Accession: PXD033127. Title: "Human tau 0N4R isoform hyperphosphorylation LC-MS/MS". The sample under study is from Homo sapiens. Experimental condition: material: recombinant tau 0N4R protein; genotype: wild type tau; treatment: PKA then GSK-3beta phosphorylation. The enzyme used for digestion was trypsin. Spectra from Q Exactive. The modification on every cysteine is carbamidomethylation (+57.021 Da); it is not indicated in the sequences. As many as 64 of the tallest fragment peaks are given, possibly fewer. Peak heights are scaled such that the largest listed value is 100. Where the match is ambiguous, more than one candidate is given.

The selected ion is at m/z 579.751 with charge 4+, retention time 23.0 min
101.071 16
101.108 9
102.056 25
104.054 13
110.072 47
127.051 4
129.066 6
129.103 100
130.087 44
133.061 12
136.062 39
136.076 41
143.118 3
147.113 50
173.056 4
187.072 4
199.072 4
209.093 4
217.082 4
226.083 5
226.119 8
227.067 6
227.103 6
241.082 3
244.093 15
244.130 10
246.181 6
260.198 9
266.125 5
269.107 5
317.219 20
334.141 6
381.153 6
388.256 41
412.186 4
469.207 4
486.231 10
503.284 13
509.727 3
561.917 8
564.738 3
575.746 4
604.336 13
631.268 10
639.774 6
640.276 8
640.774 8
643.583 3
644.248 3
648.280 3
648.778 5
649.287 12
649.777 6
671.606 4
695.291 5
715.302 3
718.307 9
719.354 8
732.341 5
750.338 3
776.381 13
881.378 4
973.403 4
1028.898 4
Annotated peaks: y1 +K at 147.113; y2 +L at 260.198; y3 +G at 317.219; y4 +A at 388.256; y5 +D at 503.284; y6 +T at 604.336; y7 +D at 719.354; y8 +G at 776.381; y12 2+ at 649.777; y13 2+ +H at 718.307; b2 +KD at 244.130; b5 +QGG at 486.231; b6 +Y at 649.287; b7 +T at 750.338; b8 +M at 881.378; b9 2+ +H at 509.727; b11 2+ +QD at 631.268; b12 2+ +Q at 695.291; b17 3+ at 643.583; b19 2+ +AG at 1028.898; y1-H2O at 129.103; y1-NH3 at 130.087; y12-H2O 2+ at 640.774; b2-H2O at 226.119; b2-NH3 at 227.103; b4-NH3 at 412.186; b5-NH3 at 469.207; b7-H2O at 732.341; a1 at 101.108; internal AG at 129.066; internal GD at 173.056; internal DA at 187.072; internal DT-H2O at 199.072; internal DT at 217.082; internal DQ at 244.093; internal HQ at 266.125; internal MH at 269.107; internal HQD at 381.153; Q immonium at 101.071; M immonium at 104.054; H immonium at 110.072; Y immonium at 136.076
Best match: KDQGGYTMHQDQEGDTDAGLK and a sodium ion in place of a proton (+21.982 Da), position not fixed by the fragments
Confidence: good, 90%
Could also be: none
From protein: Microtubule-associated protein tau (MAPT, P10636); Position in protein: 24-44; Taxon: Homo sapiens